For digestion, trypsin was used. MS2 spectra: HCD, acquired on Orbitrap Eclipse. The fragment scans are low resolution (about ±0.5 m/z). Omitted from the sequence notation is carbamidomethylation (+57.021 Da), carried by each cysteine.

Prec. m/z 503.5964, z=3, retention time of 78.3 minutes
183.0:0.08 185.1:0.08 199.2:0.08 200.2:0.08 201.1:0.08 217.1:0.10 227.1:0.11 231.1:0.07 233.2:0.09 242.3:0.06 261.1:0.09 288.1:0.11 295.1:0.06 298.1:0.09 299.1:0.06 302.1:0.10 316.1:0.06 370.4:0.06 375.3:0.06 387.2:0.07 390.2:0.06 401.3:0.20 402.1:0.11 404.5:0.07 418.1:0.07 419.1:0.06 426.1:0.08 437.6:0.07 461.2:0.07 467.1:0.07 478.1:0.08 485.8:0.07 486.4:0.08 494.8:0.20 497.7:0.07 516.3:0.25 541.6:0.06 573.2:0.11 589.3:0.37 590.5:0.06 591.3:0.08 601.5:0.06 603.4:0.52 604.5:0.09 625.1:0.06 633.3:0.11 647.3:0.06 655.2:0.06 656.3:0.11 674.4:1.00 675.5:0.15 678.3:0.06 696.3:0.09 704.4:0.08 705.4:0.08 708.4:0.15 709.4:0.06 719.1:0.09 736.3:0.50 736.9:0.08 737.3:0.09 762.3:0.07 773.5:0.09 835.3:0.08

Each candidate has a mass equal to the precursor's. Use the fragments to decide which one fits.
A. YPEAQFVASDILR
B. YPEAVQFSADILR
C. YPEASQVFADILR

Answer: A

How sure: confident, 99%
Marked peaks: 201.1 is y(3)++ | 233.2 is a(2) | 261.1 is b(2) | 288.1 is y(2) | 390.2 is b(3) | 401.3 is y(3) | 461.2 is b(4) | 516.3 is y(4) | 589.3 is b(5) | 590.5 is b(5) 13C | 603.4 is y(5) | 604.5 is y(5) 13C | 674.4 is y(6) | 675.5 is y(6) 13C | 736.3 is b(6) | 773.5 is y(7)